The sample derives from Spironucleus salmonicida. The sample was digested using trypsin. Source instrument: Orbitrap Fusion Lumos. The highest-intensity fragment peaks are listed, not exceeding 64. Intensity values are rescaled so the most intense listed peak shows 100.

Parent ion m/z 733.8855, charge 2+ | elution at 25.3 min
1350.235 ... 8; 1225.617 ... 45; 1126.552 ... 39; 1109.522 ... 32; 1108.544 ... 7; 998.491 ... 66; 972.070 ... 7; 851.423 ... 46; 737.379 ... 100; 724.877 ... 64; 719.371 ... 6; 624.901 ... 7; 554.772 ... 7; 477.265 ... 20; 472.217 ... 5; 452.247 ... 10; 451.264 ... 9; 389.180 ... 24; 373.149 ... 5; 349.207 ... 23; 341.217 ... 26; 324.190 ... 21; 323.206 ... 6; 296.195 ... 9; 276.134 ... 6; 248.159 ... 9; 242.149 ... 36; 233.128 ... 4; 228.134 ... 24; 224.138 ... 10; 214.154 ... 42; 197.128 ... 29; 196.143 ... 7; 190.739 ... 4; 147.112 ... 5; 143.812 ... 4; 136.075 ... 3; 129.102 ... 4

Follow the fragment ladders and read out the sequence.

Precursor record: m/z 733.8855 | charge 2+ | neutral mass 1465.756 Da.

y ladder as read from the C-terminus, with water plus a proton (19.018) as the base:
y1 147.112: +128.094 = K
y2 248.159: +101.047 = T
y3 349.207: +101.048 = T
y4 477.265: +128.058 = Q
y6 737.379: +260.114 = perhaps L/I + M(+15.99), or P + Y (order unknown)
y7 851.423: +114.044 = N
y8 998.491: +147.068 = F
y9 1126.552: +128.061 = Q
y10 1225.617: +99.065 = V
What is left from the last y ion to MH+: 241.15 = perhaps L/I + Q (order unknown)

b series | from N-terminus | start H+ (1.007):
b2 242.149: +241.142 = perhaps L/I + Q (order unknown)
b3 341.217: +99.068 = V

These singly charged ions give only part of the sequence: [241.142 Da]VQFN[260.114 Da]QTTK.

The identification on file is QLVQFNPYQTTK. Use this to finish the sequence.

Gap 241.142 -> QL (241.143)
Gap 260.114 -> PY (260.116)
Whole peptide: calculated 1465.757 Da, measured 1465.756.

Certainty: firm
Annotated peaks:
y1 147.112
y2 248.159
y3 349.207
y4 477.265
y6 737.379
y7 851.423
y8 998.491
y9 1126.552
y10 1225.617
b2 242.149
b3 341.217
y1-H2O 129.102
y6-H2O 719.371
y9-H2O 1108.544
y9-NH3 1109.522
y9-H2O^2 554.772
b2-H2O 224.138
b3-H2O 323.206
b3-NH3 324.190
b4-H2O 451.264
b4-NH3 452.247
a2 214.154
precursor-H2O^2 724.877
int(VQ) 228.134
int(QF) 276.134
int(PYQ) 389.180
immonium Y 136.075